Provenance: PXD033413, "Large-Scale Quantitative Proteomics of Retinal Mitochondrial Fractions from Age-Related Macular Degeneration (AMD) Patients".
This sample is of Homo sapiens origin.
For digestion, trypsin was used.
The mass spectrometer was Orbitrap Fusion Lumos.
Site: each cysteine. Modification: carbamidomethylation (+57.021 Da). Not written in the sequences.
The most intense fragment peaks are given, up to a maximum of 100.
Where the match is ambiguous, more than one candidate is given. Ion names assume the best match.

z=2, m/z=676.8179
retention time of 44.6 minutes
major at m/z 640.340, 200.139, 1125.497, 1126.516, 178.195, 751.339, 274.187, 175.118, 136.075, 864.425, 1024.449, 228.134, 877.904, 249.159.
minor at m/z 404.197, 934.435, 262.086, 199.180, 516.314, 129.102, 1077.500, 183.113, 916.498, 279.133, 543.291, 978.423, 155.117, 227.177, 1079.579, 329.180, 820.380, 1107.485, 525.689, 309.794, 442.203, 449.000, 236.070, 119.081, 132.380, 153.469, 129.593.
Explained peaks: y1 at 175.118, y2 at 274.187, y6 at 751.339, y7 at 864.425, y8 at 1024.449, y9 at 1125.497, b2 at 228.134, b3 at 329.180, y9-18 at 1107.485, a2 at 200.139, internal TC at 262.086
Assignment: NITCITCTDVR
ID confidence: confident
Molecular formula: C53H93N17O20S2
Mass error: -0.9 ppm
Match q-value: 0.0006
Protein: E3 ubiquitin-protein ligase parkin (PRKN, O60260)
Protein positions: 235-245
Species: Homo sapiens
Measured neutral mass: 1351.621 Da
Residues the ladder does not order: N1-I2, T6-D9